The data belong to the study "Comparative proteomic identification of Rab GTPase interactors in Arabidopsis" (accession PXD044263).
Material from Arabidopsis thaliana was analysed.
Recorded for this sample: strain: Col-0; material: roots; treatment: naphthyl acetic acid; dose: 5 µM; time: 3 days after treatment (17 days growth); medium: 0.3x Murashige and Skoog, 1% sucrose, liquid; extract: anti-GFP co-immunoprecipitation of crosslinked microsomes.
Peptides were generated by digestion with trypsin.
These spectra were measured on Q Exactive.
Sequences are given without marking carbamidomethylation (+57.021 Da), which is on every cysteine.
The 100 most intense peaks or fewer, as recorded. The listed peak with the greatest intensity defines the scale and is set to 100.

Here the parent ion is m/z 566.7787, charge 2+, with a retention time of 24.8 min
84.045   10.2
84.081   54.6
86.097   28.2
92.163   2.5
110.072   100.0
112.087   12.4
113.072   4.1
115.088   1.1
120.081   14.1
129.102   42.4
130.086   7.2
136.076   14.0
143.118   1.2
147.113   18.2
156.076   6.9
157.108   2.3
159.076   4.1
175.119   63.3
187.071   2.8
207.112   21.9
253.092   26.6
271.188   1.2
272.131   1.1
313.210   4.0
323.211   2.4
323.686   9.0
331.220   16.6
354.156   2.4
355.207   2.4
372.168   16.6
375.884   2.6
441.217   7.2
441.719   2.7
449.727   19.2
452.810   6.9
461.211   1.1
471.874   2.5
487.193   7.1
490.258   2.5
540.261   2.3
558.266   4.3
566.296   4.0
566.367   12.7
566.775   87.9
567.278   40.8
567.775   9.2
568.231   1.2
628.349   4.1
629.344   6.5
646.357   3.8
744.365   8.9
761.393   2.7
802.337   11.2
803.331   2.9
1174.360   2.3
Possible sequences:
* SFHDSLDRR (0.98)
Modifications: none
Molecular formula: C47H73N17O16
Share of listed intensity explained: 70%
Backbone bonds with an ion: 5 of 8
Order not fixed by the main ion series: S1-F2, S5-D7
Ion assignments:
175.119 → y1
331.220 → y2
646.357 → y5
323.686 → y5++
761.393 → y6
449.727 → y7++
372.168 → b3
487.193 → b4
802.337 → b7
157.108 → y1-H2O
313.210 → y2-H2O
628.349 → y5-H2O
744.365 → y6-NH3
441.217 → y7-NH3++
354.156 → b3-H2O
207.112 → a2
558.266 → parent-NH3++
566.775 → parent++
253.092 → internal HD
86.097 → Imm-L/I
110.072 → Imm-H
112.087 → Imm-R-NH3
120.081 → Imm-F
441.719 → y7-NH3++ M+1
567.278 → parent++ M+1
567.775 → parent++ M+2